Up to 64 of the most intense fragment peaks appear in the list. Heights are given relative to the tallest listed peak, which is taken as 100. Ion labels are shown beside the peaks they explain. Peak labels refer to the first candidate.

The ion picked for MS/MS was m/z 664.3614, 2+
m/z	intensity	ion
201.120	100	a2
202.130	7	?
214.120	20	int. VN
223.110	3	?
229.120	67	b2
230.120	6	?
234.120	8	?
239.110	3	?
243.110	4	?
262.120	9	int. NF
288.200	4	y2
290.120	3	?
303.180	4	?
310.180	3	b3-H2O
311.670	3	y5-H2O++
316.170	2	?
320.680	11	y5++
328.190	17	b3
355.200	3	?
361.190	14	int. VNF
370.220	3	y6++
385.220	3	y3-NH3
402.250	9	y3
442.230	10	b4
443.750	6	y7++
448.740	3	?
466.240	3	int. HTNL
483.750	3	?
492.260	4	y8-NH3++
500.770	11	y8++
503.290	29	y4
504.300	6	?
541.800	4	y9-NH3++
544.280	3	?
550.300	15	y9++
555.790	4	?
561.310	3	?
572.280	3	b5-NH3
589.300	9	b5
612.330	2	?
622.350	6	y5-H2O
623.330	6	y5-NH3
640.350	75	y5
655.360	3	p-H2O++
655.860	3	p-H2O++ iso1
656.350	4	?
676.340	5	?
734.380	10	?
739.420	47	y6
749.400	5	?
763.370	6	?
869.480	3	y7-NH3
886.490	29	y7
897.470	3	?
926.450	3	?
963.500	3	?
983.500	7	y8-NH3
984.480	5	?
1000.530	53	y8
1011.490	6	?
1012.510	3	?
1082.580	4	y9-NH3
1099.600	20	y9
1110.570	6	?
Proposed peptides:
  DIVNFVHTNLR - 0.99
Mods: none; Formula: C59H94N18O17; Mass error: +2.9 ppm; Intensity explained: 83%; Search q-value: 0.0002; Specificity: one end was not made by the enzyme

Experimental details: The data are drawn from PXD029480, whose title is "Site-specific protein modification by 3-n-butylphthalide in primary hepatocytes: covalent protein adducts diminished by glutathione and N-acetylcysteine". The sample is from Rattus norvegicus. Digestion enzyme: trypsin. MS used: Q Exactive HF-X.